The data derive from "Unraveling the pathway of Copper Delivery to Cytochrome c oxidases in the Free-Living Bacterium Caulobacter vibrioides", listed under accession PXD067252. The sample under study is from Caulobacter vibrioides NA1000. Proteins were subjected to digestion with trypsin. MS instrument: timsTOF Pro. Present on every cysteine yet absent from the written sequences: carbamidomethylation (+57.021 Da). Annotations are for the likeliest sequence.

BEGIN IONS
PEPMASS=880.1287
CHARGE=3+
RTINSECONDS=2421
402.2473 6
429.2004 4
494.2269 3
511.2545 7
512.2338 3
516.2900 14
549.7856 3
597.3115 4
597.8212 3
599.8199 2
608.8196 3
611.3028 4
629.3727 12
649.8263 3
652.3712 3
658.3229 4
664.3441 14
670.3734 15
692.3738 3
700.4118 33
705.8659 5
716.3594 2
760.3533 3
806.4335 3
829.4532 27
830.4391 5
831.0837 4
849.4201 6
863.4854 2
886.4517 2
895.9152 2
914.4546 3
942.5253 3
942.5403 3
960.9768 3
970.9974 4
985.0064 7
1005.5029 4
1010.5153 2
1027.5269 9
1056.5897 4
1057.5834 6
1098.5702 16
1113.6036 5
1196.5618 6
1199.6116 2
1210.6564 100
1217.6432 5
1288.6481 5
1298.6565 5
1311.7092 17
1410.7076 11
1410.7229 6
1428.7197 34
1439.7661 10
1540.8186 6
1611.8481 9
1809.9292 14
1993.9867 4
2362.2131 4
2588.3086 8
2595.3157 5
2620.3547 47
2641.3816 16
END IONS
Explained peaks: 402.2473 y3 +NLR; 516.2900 y4 +N; 629.3727 y5 +L; 700.4118 y6 +A; 829.4532 y7 +E; 942.5403 y8 +L; 1056.5897 y9 +N; 1113.6036 y10 +G; 1210.6564 y11 +P; 1311.7092 y12 +T; 1439.7661 y13 +Q; 1540.8186 y14 +T; 1611.8481 y15 +A; 806.4335 y15^2; 985.0064 y18^2 +DEL; 670.3734 b6; 914.4546 b8 +DE; 1027.5269 b9 +L; 1098.5702 b10 +A; 549.7856 b10^2; 1199.6116 b11 +T; 664.3441 b12^2 +Q; 1428.7197 b13 +T; 1809.9292 b17; 1005.5029 b19^2 +EA; 597.3115 y11-NH3^2; 652.3712 b6-H2O; 1010.5153 b9-NH3; 1410.7076 b13-H2O; 705.8659 b13-H2O^2; 960.9768 b18-H2O^2; 886.4517 a8; 429.2004 DEAI internal; 511.2545 PGNLE internal
Best candidate: LKDEAIDELATQTPGNLEALNNLR (99%)
Modifications: none
Calculated monoisotopic mass: 2637.3610 Da
Precursor error: +1.2 ppm
Matched intensity: 70%
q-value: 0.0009
Protein: Ribonuclease D (rnd, A0A0H3CAA2)
Protein's organism: Caulobacter vibrioides